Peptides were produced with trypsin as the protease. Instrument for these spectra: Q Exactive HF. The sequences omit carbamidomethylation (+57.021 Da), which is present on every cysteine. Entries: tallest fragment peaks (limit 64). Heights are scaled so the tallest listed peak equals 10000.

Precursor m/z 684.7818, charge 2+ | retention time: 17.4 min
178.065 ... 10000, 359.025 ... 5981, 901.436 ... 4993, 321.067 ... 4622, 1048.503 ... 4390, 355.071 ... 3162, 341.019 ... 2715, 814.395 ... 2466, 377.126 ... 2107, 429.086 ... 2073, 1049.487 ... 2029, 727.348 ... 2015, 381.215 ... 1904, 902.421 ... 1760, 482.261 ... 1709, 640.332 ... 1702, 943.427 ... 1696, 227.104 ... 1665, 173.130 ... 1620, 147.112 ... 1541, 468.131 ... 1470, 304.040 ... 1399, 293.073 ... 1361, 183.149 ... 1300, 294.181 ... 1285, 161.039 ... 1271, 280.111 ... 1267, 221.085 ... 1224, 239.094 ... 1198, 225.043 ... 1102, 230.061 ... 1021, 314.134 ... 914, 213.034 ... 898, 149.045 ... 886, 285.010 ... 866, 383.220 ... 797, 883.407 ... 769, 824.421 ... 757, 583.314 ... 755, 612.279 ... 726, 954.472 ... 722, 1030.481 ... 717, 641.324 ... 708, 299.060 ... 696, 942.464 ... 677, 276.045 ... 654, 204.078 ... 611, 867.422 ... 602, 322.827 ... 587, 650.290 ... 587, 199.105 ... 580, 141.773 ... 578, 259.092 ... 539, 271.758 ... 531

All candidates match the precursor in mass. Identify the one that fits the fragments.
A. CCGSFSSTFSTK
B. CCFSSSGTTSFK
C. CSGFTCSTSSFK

CCFSSSGTTSFK (B). The counts of b and y ions that match are 5 for A, 12 for B and 3 for C.

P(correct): 0.99
Peak identities: 147.112 = y1; 293.073 = a2; 294.181 = y2; 321.067 = b2; 381.215 = y3; 468.131 = b3; 482.261 = y4; 583.314 = y5; 640.332 = y6; 727.348 = y7; 814.395 = y8; 883.407 = y9-H2O; 901.436 = y9; 1030.481 = y10-H2O; 1048.503 = y10